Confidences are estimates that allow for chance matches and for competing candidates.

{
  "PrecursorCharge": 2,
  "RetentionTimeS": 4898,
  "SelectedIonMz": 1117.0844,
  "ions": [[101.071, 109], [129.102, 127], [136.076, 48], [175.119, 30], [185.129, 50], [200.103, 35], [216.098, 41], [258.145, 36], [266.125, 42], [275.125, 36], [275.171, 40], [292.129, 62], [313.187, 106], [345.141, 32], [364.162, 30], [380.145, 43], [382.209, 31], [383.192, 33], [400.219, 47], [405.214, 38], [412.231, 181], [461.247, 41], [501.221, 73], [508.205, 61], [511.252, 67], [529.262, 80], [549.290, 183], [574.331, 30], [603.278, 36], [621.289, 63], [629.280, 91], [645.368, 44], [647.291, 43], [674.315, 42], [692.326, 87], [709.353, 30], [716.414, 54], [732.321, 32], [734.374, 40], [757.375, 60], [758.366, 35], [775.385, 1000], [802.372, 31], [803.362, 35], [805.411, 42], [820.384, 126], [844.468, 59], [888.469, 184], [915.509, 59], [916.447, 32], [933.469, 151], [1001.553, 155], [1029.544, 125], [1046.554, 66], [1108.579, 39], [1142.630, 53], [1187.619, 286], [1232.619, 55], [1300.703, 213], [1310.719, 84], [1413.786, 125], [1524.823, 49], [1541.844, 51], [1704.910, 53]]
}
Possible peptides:
1) LAQSEYQLLADIIPEHHQK, very high
Taxon: Homo sapiens
Interpreted peaks: 101.071 imm. Q; 129.102 y1-H2O; 136.076 imm. Y; 185.129 b2; 200.103 internal-AQ; 216.098 internal-QS; 258.145 y2-NH3; 266.125 internal-HQ; 275.125 internal-HH; 275.171 y2; 292.129 internal-YQ; 313.187 b3; 345.141 internal-QSE; 364.162 internal-PEH; 380.145 internal-SEY; 382.209 b4-H2O; 383.192 b4-NH3; 400.219 b4; 405.214 internal-YQL; 412.231 y3; 501.221 internal-PEHH; 508.205 internal-QSEY; 511.252 b5-H2O; 529.262 b5; 549.290 y4; 629.280 internal-PEHHQ; 674.315 b6-H2O; 692.326 b6; 757.375 y6-H2O; 758.366 y6-NH3; 775.385 y6; 802.372 b7-H2O; 803.362 b7-NH3; 820.384 b7; 888.469 y7; 916.447 b8-NH3; 933.469 b8; 1001.553 y8; 1046.554 b9; 1108.579 precursor-NH3++; 1187.619 y10; 1232.619 b11; 1300.703 y11; 1413.786 y12; 1524.823 y13-NH3; 1541.844 y13; 1704.910 y14

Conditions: This sample is of Homo sapiens origin. Sample conditions: material: bladder tissue; method: LC-MS/MS, Q Exactive HF. Digested with trypsin. The method of fragmentation was HCD.